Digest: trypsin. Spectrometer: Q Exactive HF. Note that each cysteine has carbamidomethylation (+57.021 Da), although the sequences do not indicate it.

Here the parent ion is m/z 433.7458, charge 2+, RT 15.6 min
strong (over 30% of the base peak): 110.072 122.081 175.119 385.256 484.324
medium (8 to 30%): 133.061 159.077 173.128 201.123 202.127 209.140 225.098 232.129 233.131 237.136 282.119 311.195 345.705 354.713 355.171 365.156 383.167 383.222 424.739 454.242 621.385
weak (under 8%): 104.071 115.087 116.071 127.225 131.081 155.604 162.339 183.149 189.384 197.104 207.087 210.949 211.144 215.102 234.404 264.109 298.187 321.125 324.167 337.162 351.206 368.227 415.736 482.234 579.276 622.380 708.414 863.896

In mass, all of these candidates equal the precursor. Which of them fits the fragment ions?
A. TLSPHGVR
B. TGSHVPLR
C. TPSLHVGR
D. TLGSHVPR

B fits best. b and y ions that find a matching peak: 2 for A, 11 for B, 2 for C and 2 for D.

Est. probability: 0.99
Annotation:
immonium H 110.072
a2 131.081
b2 159.077
y1 175.119
int. PL-CO 183.149
int. SH-CO 197.104
int. SH-H2O 207.087
int. HV-CO 209.140
int. PL 211.144
int. SH 225.098
int. HV 237.136
int. GSH-H2O 264.109
int. GSH 282.119
y5^2+ 311.195
int. SHV 324.167
y6-H2O^2+ 345.705
y6^2+ 354.713
a4 355.171
b4-H2O 365.156
y3-NH3 368.227
b4 383.167
y7^2+ 383.222
y3 385.256
precursor-H2O^2+ 424.739
a5 454.242
b5 482.234
y4 484.324
y5 621.385
y6 708.414